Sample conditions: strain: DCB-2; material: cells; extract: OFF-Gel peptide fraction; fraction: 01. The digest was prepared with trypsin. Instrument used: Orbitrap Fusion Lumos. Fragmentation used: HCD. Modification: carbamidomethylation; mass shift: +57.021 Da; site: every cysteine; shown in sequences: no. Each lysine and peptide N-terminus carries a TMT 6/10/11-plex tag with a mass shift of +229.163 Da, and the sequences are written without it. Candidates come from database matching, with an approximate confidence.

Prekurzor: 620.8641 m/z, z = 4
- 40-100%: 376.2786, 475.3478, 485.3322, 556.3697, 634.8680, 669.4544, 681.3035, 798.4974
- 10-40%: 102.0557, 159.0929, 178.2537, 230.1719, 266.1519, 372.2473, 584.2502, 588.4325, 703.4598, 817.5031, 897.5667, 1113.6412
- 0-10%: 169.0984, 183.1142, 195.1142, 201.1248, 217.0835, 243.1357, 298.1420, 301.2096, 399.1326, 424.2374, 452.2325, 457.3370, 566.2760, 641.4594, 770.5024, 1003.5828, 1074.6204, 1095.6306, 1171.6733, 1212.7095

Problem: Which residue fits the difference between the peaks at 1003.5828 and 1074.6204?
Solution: For a gap of 71.0376, the match is alanine (A), with residue mass 71.0371.

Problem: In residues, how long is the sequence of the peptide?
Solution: Length: 19 residues.

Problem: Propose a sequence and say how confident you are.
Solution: AAIALEVTDVPPAWNDIVK
ID confidence: very high, 99%

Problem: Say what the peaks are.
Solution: b4+ (556.3697), b6+ (798.4974), y2+ (475.3478), y1+ (376.2786), b5+ (669.4544), int PPAWND (681.3035), b3+ (485.3322), y9++ (634.8680), b9+ (1113.6412), y3+ (588.4325), imm. W (159.0929), int PPA (266.1519), b2+ (372.2473), cleaved tag (230.1719), y5+ (817.5031), y4+ (703.4598), b7+ (897.5667), imm. E (102.0557), int PAWND (584.2502), int PP (195.1142), int VT (201.1248), int PPAW (452.2325), y8+ (1171.6733), int LE (243.1357), int VT-H2O (183.1142), y6+ (1003.5828), b1+ (301.2096), a6+ (770.5024), int PPAWN (566.2760), int TD (217.0835), int PA (169.0984), y7+ (1074.6204), b10+ (1212.7095), a3+ (457.3370), b9-H2O+ (1095.6306), a5+ (641.4594)